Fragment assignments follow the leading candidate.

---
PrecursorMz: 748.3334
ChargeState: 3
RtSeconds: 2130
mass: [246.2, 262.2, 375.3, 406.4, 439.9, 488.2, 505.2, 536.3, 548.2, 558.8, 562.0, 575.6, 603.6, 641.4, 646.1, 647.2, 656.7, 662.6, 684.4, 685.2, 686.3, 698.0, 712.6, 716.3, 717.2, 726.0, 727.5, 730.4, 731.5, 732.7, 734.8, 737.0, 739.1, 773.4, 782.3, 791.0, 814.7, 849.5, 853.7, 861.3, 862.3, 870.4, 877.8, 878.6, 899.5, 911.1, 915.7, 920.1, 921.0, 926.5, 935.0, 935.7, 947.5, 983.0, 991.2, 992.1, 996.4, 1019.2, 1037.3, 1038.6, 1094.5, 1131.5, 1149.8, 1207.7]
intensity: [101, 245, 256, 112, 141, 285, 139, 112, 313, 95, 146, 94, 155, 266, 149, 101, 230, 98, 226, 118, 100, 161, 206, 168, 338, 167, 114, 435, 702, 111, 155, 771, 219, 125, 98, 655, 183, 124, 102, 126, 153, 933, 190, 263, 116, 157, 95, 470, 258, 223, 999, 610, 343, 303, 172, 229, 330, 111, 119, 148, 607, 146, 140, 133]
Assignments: 262.2 y2 +DK, 375.3 y3 +I, 1037.3 y8, 1094.5 y9 +G, 698.0 y11^2+ +NW, 791.0 y13^2+ +AD, 870.4 y15^2+ +GT, 406.4 b4, 505.2 b5 +V, 849.5 b9, 575.6 b11^2+ +NW, 814.7 b15^2+, 878.6 b16^2+ +Q, 935.0 b17^2+ +I, 1131.5 b11-18, 488.2 y4 or b5-17
Best hit: YAGNVGTADNWGC(cam)NM(ox)QIIDK
Match probability: 0.99
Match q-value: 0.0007
Observed mass: 2241.978 Da

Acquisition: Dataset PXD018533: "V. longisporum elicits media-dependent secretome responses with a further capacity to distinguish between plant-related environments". This sample is of Verticillium longisporum origin. Conditions of this sample: strain: Vl43; material: culture supernatant (exoproteome); medium: simulated xylem medium; time: 4 days in test medium after 4 days pre-culture. Cleaved with trypsin. MS instrument: LTQ Orbitrap Velos | fragmentation: CID. The fragment scans are low resolution (about ±0.5 m/z).